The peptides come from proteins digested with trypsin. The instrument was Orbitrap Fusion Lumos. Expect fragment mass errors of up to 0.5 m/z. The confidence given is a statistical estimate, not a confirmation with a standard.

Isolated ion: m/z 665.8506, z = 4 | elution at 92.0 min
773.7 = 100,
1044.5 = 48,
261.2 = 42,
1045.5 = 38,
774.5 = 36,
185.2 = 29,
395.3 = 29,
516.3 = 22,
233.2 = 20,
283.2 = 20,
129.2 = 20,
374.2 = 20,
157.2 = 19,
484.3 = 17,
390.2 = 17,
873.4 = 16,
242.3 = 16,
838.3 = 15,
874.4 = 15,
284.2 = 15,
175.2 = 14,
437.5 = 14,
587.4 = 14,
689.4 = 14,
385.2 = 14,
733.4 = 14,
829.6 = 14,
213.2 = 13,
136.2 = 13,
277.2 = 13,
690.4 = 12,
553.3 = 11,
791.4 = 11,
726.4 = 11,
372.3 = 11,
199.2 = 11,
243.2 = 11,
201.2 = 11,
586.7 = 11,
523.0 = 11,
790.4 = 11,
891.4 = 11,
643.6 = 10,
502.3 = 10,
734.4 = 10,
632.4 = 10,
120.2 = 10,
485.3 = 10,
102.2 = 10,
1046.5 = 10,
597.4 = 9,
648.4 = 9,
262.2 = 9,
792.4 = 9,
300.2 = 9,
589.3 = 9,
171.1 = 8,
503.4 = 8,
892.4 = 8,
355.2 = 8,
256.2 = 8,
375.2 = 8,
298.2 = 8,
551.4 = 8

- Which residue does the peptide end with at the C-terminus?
  Residue: arginine (R).

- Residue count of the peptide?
  Peptide length = 24 residues.

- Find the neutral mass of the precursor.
  Computed: 2659.373 Da. Method: (m/z − 1.00728) × 4.

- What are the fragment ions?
  175.2 y1 +R, 589.3 y5, 690.4 y6 +T, 791.4 y7 +T, 1044.5 y10 +PGV, 523.0 y10++, 643.6 y12++ +IK, 773.7 y14++ +PY, 516.3 y14+++, 185.2 b2 +LA, 256.2 b3 +A, 385.2 b4 +E, 484.3 b5 +V, 597.4 b6 +L, 726.4 b7 +E, 157.2 a2, 873.4 b8 or y8-NH3, 136.2 Imm-Y, 1045.5 y10 iso1

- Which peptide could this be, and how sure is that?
  LAAEVLEM[Oxidation]IEPYIKPGVTTGELDR (confidence 0.99)

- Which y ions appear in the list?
  y1, y5, y6, y7, y10, y12 and y14.

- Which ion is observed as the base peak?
  m/z 773.7 corresponds to y14++, i.e. the last 14 residues (PYIKPGVTTGELDR), charge 2+.

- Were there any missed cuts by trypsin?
  None present.

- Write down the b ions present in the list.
  b2, b3, b4, b5, b6 and b7.